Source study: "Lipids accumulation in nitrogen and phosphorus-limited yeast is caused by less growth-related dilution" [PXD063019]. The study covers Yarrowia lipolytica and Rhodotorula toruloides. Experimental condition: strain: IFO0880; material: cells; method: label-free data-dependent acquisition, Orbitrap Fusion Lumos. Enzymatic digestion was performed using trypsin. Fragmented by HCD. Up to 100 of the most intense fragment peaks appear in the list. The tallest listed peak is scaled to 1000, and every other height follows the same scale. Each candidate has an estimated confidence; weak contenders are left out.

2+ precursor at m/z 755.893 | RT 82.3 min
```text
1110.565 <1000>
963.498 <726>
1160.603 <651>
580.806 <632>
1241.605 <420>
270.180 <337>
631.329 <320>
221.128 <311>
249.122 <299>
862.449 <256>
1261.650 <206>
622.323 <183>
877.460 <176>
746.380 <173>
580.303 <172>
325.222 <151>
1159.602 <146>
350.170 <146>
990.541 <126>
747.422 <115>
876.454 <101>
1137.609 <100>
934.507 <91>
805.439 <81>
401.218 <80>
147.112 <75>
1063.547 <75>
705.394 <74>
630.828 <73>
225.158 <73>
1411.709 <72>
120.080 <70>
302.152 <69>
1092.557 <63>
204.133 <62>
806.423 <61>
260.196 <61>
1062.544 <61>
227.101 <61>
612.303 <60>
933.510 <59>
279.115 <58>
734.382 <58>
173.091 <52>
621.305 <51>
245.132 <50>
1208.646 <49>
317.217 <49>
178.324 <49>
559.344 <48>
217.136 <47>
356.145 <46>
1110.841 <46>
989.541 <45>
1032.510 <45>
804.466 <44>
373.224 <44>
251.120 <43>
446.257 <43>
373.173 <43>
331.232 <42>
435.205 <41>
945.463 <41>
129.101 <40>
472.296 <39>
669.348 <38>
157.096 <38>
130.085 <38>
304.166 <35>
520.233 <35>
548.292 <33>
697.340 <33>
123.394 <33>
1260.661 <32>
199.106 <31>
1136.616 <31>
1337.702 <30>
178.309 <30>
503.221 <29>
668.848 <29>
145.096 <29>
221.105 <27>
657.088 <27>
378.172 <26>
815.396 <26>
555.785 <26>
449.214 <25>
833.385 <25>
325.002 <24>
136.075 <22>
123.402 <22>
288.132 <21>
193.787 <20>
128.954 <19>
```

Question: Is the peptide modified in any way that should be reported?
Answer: The answer is no.

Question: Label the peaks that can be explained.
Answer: F immonium = 120.08 | a2 = 129.10 | y1-NH3 = 130.09 | y1 = 147.11 | b2 = 157.10 | int(LM-CO) = 217.14 | int(FT-CO) = 221.13 | int(LM) = 245.13 | int(FT) = 249.12 | int(MF-CO) = 251.12 | y2 = 260.20 | b3 = 270.18 | int(MF) = 279.12 | int(GLM) = 302.15 | y3 = 331.23 | a4 = 373.22 | b4 = 401.22 | y4 = 446.26 | b5 = 548.29 | y10^2+ = 555.79 | y5 = 559.34 | y11-H2O^2+ = 612.30 | y11^2+ = 621.31 | b6-H2O = 631.33 | y12-H2O^2+ = 668.85 | y12-H2O^2+ isotope = 669.35 | y7 = 747.42 | b8-H2O = 833.39 | y8 = 862.45 | y9 = 963.50 | y10-H2O = 1092.56 | y10 = 1110.57 | y11 = 1241.61 | y13 = 1411.71

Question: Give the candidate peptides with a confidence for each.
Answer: VGLMFTDSTLDALK (confidence 99%)

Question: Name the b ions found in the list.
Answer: b2, b3, b4 and b5.